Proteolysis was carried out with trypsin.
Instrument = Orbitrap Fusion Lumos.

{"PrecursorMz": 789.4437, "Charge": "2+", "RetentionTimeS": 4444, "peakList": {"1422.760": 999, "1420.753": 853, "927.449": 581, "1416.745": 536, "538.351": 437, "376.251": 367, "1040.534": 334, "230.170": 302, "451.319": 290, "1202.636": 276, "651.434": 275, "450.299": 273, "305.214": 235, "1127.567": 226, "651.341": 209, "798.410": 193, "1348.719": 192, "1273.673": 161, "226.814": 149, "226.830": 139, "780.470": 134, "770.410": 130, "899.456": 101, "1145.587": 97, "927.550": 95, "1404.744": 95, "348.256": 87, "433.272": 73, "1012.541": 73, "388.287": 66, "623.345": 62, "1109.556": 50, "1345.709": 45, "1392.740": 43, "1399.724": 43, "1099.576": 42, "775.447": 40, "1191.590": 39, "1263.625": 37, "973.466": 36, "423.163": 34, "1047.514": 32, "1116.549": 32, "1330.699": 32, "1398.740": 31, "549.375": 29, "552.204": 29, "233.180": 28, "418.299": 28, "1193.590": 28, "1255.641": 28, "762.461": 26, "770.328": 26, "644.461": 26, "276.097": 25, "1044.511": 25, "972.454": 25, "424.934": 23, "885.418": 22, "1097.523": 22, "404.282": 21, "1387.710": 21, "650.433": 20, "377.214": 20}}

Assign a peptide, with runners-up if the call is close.
* (+304.21)-AGW(+31.99)FELSK(+304.21) [0.90]

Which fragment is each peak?
internal GW(+31.99) at 276.097; intact tag at 305.214; a1 at 348.256; b1 at 376.251; internal GW(+31.99)F at 423.163; b2 at 433.272; y1 at 451.319; y2 at 538.351; internal GW(+31.99)FE at 552.204; a3 at 623.345; b3 at 651.341; y3 at 651.434; y4-H2O at 762.461; a4 at 770.410; y4 at 780.470; b4 at 798.410; a5 at 899.456; b5 at 927.449; y5 at 927.550; a6 at 1012.541; b6 at 1040.534; a7 at 1099.576; b7-H2O at 1109.556; b7 at 1127.567; y7 at 1202.636